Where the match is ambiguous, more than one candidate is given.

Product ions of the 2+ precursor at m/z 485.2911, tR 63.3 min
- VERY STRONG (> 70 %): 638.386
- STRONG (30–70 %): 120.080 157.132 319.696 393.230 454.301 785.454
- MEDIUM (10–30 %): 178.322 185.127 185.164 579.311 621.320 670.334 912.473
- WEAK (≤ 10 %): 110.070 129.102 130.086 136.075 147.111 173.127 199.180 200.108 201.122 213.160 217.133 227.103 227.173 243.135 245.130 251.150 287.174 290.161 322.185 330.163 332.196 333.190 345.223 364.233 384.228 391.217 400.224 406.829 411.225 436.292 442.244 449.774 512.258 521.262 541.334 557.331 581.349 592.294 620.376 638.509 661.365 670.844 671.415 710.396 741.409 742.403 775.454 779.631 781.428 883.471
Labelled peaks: 147.111 is y1+ +K, 454.301 is y4+ +PPI, 541.334 is y5+ +S, 638.386 is y6+ +P, 319.696 is y6++, 785.454 is y7+ +F, 393.230 is y7++, 449.774 is y8++ +L, 185.127 is b2+ +AL, 332.196 is b3+ +F, 129.102 is y1-H2O+, 130.086 is y1-NH3+, 436.292 is y4-H2O+, 620.376 is y6-H2O+, 384.228 is y7-H2O++, 157.132 is a2+, 217.133 is FP-CO internal, 245.130 is FP internal, 120.080 is imm. F
Putative IDs:
1. ALFPSPPIK [firm, 99%]
Modified residues: none | Calculated monoisotopic mass: 968.5695 Da | Bonds covered: 6 of 8 | Cleavage: one end was not made by the enzyme

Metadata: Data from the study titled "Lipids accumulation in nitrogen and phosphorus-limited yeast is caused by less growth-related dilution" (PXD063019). The study's record names Yarrowia lipolytica and Rhodotorula toruloides. Sample conditions: strain: IFO0880; material: cells; method: label-free data-dependent acquisition, Orbitrap Fusion Lumos. Digestion protease: trypsin. The fragmentation method was HCD.